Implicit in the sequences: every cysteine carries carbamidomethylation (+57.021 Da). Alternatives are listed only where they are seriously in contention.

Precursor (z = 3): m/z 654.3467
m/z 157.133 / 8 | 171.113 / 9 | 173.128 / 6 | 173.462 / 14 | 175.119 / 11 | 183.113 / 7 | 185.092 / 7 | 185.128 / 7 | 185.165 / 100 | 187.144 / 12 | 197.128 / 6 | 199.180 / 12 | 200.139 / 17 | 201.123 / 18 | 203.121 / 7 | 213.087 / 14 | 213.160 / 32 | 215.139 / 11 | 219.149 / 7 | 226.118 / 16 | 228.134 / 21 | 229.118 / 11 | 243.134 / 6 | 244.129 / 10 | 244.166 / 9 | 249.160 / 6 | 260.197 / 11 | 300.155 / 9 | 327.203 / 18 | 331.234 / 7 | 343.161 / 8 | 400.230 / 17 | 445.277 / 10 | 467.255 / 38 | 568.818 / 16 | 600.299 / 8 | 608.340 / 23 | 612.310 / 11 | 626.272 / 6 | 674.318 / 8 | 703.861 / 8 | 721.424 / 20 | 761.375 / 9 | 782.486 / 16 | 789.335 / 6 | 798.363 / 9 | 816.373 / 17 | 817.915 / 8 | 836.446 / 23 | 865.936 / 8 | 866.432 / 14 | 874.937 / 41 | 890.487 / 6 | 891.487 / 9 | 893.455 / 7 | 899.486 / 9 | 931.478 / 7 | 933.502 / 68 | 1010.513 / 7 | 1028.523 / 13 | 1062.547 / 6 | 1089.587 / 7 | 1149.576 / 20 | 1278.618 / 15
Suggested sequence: VINLDKESEPDIYNAIK, 99%
Modified residues: none
Molecular formula: C87H141N21O30
Calculated monoisotopic mass: 1960.0153 Da
Intensity explained: 69%
Order not fixed by the main ion series: I16-K17
Explained peaks: 260.197 y2 | 331.234 y3 | 445.277 y4 | 608.340 y5 | 721.424 y6 | 836.446 y7 | 933.502 y8 | 467.255 y8^2 | 1062.547 y9 | 1149.576 y10 | 1278.618 y11 | 703.861 y12^2 | 761.375 y13^2 | 817.915 y14^2 | 874.937 y15^2 | 931.478 y16^2 | 213.160 b2 | 327.203 b3 | 899.486 b8 | 1028.523 b9 | 865.936 y15-H2O^2 | 866.432 y15-NH3^2 | 1010.513 b9-H2O | 185.165 a2 | 157.133 int. AI-CO | 185.092 int. PD-CO | 185.128 int. AI | 200.139 int. IN-CO | 201.123 int. LD-CO | 213.087 int. PD | 228.134 int. IN | 229.118 int. LD | 244.129 int. DK | 343.161 int. NLD | 674.318 int. PDIYNA

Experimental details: Peptides were generated by digestion with trypsin. Spectra were acquired by HCD fragmentation; the instrument was Orbitrap Fusion.